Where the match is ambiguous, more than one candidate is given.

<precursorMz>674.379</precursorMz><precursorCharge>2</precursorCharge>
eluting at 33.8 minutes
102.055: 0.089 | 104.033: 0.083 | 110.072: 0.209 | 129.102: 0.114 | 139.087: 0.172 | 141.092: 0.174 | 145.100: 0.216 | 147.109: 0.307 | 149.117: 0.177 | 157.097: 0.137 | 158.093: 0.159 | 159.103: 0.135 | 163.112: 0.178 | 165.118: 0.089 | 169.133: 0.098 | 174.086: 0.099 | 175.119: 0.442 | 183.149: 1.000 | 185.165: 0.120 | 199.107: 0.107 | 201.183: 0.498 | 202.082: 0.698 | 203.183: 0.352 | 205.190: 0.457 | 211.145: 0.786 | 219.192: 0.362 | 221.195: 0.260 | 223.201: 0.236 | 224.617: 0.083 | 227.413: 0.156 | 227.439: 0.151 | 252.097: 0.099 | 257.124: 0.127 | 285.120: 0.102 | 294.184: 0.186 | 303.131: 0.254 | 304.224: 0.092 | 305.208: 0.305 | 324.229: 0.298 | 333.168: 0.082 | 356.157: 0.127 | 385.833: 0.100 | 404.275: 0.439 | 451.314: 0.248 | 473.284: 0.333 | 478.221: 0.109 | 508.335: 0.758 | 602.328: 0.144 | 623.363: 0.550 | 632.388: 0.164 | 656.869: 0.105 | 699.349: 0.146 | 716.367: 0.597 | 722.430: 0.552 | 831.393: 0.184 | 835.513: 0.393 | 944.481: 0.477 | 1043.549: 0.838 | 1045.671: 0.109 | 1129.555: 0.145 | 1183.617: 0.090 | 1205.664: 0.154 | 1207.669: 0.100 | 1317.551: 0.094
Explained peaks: y(1) +R = 175.119, y(4) +GQL = 473.284, y(5) +E = 602.328, y(6) +N = 716.367, y(7) +D = 831.393, y(8) +L = 944.481, b(1) +(+304.21)-V = 404.275, b(3) +LD = 632.388, y(1)-NH3 = 158.093, y(6)-NH3 = 699.349, b(7)-NH3 = 1043.549, E immonium = 102.055
Leading candidate: (+304.21)-VLDNEGQLR
Confidence: 99%
Next best: none close
PTMs: an iTRAQ 8-plex tag on the N-terminus | Explained intensity: 24% | Cleavages seen: 6 of 8 | Precursor neutral mass: 1346.743 Da | Residues the ladder does not order: G6-L8

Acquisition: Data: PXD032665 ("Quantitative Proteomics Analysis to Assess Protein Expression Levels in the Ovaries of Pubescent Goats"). Sample: Capra hircus. Sample conditions: strain: Anhui white goat; material: ovary; itraq mix: prepubertal and pubertal ovaries. Digestion: trypsin. Run on Q Exactive HF.